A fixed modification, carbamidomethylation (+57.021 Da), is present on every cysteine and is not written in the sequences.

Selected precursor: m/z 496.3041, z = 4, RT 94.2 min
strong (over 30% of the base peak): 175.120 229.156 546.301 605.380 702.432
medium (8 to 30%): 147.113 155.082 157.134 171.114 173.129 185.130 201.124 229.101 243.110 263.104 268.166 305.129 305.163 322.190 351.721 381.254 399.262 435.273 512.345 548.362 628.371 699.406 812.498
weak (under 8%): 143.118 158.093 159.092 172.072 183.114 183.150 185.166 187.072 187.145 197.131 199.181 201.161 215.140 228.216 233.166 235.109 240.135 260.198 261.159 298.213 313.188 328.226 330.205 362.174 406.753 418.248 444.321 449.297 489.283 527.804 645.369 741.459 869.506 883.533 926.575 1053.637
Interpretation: KKEEILAIAGNIPGIIFR (0.99)
PTMs: none
Chemical formula: C92H156N24O24
Calculated monoisotopic mass: 1981.1724 Da
Cleavages seen: 10 of 17
Neutral mass: 1981.187 Da
What each peak is:
y1-NH3: 158.093
y1: 175.120
internal-AGN: 243.110
internal-IPG: 268.166
internal-ILA: 298.213
y2-NH3: 305.163
internal-AIAG: 313.188
y2: 322.190
y6++: 351.721
internal-IPGI: 381.254
b7++: 406.753
y3-NH3: 418.248
y3: 435.273
y4: 548.362
y5: 605.380
b5: 628.371
y6: 702.432
b6: 741.459
b7: 812.498
b10: 1053.637

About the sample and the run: Species listed for the study: Candidatus Kuenenia stuttgartensis and Candidatus Brocadia sapporoensis. Sample conditions: material: enrichment culture biomass. Proteolytic enzyme: trypsin. Run on Q Exactive, fragmented with HCD.